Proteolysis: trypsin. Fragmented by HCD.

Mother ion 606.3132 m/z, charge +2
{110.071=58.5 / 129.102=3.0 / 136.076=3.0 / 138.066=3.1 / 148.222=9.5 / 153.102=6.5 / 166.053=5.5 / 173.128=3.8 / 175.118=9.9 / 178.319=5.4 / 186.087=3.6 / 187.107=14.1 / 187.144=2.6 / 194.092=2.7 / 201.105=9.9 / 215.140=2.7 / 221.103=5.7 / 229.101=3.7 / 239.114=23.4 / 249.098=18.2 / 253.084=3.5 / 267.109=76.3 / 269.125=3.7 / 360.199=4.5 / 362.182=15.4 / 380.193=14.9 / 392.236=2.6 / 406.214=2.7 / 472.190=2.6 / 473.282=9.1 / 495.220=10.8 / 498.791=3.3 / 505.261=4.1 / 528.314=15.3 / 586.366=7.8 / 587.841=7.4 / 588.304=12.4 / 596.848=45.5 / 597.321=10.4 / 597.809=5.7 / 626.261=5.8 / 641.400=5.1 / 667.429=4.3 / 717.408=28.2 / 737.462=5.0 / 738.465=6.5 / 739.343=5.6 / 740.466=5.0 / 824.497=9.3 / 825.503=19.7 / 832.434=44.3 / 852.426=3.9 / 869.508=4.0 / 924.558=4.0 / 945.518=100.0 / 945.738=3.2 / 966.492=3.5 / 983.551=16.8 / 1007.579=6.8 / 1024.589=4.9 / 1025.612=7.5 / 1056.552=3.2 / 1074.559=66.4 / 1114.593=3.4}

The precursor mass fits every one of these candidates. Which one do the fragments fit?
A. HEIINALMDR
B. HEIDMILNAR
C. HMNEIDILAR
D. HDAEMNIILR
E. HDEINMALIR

Answer: B

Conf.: firm
Assigned peaks:
* 110.071 = imm H
* 175.118 = y_1
* 186.087 = int(NA)
* 239.114 = a_2
* 249.098 = b_2-18
* 267.109 = b_2
* 360.199 = y_3
* 362.182 = b_3-18
* 380.193 = b_3
* 473.282 = y_4
* 495.220 = b_4
* 586.366 = y_5
* 626.261 = b_5
* 717.408 = y_6
* 739.343 = b_6
* 832.434 = y_7
* 852.426 = b_7
* 945.518 = y_8
* 1056.552 = y_9-18
* 1074.559 = y_9